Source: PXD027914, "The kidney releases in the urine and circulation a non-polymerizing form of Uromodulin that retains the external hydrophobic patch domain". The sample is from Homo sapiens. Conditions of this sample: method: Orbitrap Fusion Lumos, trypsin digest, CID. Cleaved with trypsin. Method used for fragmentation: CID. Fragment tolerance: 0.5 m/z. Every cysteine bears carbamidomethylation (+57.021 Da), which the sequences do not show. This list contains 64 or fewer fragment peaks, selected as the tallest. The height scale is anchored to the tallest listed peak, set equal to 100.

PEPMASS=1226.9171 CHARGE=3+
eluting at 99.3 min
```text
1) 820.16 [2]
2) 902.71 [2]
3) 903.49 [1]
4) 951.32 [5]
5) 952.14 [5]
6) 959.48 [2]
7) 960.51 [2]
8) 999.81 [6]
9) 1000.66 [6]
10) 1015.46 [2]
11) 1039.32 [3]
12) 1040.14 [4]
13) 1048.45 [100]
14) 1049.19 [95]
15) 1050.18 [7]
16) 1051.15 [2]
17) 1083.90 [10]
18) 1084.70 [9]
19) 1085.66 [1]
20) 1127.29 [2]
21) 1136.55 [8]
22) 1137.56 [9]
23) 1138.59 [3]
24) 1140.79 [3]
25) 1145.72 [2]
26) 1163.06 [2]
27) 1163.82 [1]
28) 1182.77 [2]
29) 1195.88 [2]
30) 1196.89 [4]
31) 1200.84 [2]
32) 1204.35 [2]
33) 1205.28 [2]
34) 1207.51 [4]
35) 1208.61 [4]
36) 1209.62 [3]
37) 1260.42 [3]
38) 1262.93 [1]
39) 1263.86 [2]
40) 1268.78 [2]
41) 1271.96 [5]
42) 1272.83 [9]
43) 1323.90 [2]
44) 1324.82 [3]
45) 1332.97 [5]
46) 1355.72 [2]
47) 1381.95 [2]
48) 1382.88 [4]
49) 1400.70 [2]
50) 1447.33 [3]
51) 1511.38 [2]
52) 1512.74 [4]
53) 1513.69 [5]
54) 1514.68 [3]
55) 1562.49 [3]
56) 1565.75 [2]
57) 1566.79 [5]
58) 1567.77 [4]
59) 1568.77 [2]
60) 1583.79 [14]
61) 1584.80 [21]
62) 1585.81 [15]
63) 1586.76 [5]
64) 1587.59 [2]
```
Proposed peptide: AIDQETEEVQQQLAPPPPGHSAFAPEFQQ(deam)TDSGK, 40% or AIDQETEEVQQQLAPPPPGHSAFAPEFQ(deam)QTDSGK, 40% or AIDQETEEVQQ(deam)QLAPPPPGHSAFAPEFQQTDSGK, 5%
The fragments leave the site open.
Protein: Apolipoprotein A-V (APOA5, Q6Q788)
Protein positions: 302-335
Protein's organism: Homo sapiens
Observed mass: 3677.729 Da
Labelled peaks (first sequence): {"1137.56": "y10", "1355.72": "y12", "1513.69": "y14", "1048.45": "y20^2", "1140.79": "y22^2", "1268.78": "y24^2", "1512.74": "b13", "1583.79": "b14", "1565.75": "b14-18", "1566.79": "b14-17", "1083.90": "b20^2 or y21^2", "1138.59": "y10 iso1", "1514.68": "y14 iso1", "1567.77": "b14-17 iso1"}